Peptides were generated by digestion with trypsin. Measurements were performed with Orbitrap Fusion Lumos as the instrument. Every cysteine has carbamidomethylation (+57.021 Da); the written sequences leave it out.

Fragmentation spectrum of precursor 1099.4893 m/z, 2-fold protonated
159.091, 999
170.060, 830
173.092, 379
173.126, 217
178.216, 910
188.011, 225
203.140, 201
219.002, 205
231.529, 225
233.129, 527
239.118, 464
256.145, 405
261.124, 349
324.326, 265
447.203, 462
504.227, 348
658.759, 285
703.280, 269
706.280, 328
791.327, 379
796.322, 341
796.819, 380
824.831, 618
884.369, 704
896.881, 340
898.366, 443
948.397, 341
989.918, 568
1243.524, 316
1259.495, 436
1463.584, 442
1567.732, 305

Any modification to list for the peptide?
Negative.

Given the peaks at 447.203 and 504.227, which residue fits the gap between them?
The step is 57.024; glycine (G) has residue mass 57.021 and matches it.

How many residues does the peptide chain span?
20 residues long.

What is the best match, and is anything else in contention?
WPYGSDGCQAHGFQGFVTAL
Confidence: almost certain

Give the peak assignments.
159.091 immonium W
173.092 internal TA
203.140 y2
233.129 internal PY-CO
256.145 a2
261.124 internal PY
447.203 b3
504.227 b4
658.759 b12²⁺
706.280 b6
796.322 b14²⁺
796.819 b14²⁺ iso1
824.831 b15²⁺
898.366 b16²⁺
989.918 b18-NH3²⁺
1259.495 b11
1463.584 b13

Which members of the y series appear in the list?
y2.